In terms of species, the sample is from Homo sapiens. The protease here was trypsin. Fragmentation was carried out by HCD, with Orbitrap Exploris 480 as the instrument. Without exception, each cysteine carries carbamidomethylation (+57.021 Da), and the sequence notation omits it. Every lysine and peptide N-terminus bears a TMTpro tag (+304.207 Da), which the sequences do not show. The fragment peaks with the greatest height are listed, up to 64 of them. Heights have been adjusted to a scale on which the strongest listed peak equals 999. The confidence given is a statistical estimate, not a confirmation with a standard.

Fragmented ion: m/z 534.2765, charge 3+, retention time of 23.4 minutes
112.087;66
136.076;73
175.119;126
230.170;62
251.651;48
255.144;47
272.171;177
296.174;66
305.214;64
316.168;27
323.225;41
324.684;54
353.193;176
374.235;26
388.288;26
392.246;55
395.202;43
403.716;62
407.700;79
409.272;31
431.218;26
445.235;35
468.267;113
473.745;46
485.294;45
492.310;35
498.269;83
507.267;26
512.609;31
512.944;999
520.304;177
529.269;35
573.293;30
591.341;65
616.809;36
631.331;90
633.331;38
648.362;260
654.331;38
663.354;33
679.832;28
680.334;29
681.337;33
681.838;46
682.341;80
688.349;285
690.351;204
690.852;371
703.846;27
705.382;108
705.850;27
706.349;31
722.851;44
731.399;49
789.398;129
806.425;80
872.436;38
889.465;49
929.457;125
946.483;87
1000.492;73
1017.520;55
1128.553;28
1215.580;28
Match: SQAGM(+15.99)TGYGRPR
Match probability: 0.99
Alternative assignments: -
Calculated mass: 1599.8112 Da
Precursor error: -2.2 ppm
Protein's organism: Homo sapiens
Neutral mass: 1599.808 Da
Specificity: one end was not made by the enzyme
Fragment annotation:
112.087  imm(R-17)
136.076  imm(Y)
175.119  y1
255.144  y2-17
272.171  y2
305.214  whole tag
316.168  y5-17^2+
324.684  y5^2+
353.193  y6^2+
392.246  b1
395.202  y7-17^2+
403.716  y7^2+
468.267  y4-17
485.294  y4
492.310  a2
512.944  parent-64^3+
520.304  b2
591.341  b3
631.331  b4-17
648.362  b4
688.349  y6-17
705.382  y6
731.399  b5-64
789.398  y7-17
806.425  y7
889.465  y8-64
946.483  y9-64
1017.520  y10-64